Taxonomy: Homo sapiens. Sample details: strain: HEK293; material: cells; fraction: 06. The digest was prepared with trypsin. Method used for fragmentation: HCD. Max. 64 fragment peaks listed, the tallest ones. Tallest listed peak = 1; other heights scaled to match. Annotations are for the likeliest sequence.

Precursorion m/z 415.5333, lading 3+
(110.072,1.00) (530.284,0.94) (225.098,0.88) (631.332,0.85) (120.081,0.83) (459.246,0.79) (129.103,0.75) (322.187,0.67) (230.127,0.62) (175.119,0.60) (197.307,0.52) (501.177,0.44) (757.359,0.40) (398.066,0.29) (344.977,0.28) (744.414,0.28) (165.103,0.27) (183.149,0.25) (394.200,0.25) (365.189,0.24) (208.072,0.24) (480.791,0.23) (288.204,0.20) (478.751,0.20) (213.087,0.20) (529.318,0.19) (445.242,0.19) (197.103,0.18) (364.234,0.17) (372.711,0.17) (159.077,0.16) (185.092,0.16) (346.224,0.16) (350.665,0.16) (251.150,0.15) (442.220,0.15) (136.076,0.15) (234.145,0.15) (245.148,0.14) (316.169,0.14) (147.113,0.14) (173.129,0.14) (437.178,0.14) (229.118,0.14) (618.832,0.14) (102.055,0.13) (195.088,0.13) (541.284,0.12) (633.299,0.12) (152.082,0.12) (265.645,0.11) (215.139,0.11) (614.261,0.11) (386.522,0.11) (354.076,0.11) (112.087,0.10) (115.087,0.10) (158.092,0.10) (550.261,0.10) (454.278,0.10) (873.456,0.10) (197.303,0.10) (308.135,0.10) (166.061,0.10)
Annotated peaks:
| m/z | ion |
|---|---|
| 102.055 | immonium E |
| 110.072 | immonium H |
| 112.087 | immonium R-NH3 |
| 120.081 | immonium F |
| 158.092 | y1-NH3 |
| 175.119 | y1 |
| 197.103 | a2 |
| 215.139 | int. LT |
| 225.098 | b2 |
| 230.127 | y3(2+) |
| 265.645 | y4(2+) |
| 308.135 | b3-CH4SO |
| 316.169 | y5(2+) |
| 322.187 | y2 |
| 372.711 | y6(2+) |
| 386.522 | y9(3+) |
| 394.200 | p-CH4SO(3+) |
| 437.178 | b4-CH4SO |
| 442.220 | y3-NH3 |
| 459.246 | y3 |
| 501.177 | b4 |
| 530.284 | y4 |
| 550.261 | b5-CH4SO |
| 614.261 | b5 |
| 631.332 | y5 |
| 744.414 | y6 |
| 873.456 | y7 |
Best match: SHM[Oxidation]ELTAHFR
Confidence in the match: 99%
Calculated mass: 1243.5768 Da; Error: +1.0 ppm; Intensity explained: 58%; Cleavages seen: 9 of 9; Protein's organism: Homo sapiens